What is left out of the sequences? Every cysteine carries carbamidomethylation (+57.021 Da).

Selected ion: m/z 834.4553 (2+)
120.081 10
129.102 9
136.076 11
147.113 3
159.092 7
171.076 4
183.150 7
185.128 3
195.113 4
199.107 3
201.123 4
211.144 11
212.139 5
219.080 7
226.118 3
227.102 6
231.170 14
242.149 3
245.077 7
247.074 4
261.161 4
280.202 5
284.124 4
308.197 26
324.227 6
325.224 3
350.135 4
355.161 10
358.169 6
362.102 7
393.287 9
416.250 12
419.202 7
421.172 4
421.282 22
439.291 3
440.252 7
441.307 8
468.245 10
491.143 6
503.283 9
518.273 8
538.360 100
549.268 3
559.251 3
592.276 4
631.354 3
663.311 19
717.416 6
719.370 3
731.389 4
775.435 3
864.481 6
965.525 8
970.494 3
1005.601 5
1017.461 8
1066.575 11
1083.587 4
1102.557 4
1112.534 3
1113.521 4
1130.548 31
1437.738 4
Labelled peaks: y2 at 231.170 | y4 at 441.307 | y5 at 538.360 | y10 at 1005.601 | b3 at 358.169 | b5 at 592.276 | b6 at 663.311 | b10 at 1017.461 | b11 at 1130.548 | b14 at 1437.738 | b14^2 at 719.370 | b2-NH3 at 226.118 | b11-H2O at 1112.534 | b11-NH3 at 1113.521 | a11 at 1102.557 | int LP-CO at 183.150 | int AL at 185.128 | int PP at 195.113 | int PE-CO at 199.107 | int LP at 211.144 | int PE at 227.102 | int GAL at 242.149 | int PEG at 284.124 | int LPP at 308.197 | int PLL at 324.227 | int DYA at 350.135 | int APEG at 355.161 | int DYAA at 421.172 | int LPPL at 421.282 | int PEGAL at 468.245 | imm. Y at 136.076
Assignment: NKDYAAPEGALPPLLV
Conf.: 90%
Not ruled out: none in contention
Mods: none
Precursor error: +1.8 ppm
Explained intensity: 64%
Bonds covered: 7 of 15
From protein: Peptidase S9 prolyl oligopeptidase catalytic domain-containing protein (NEMVEDRAFT_v1g163628, A7RWV1)
Residues: 406-421
Order taken from the database: N1-D3, Y4-A5, P7-A10, P13-L14, L15-V16

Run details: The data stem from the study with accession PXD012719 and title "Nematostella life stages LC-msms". Species of origin: Nematostella vectensis. Enzyme: trypsin. Instrument and fragmentation method: Q Exactive, HCD.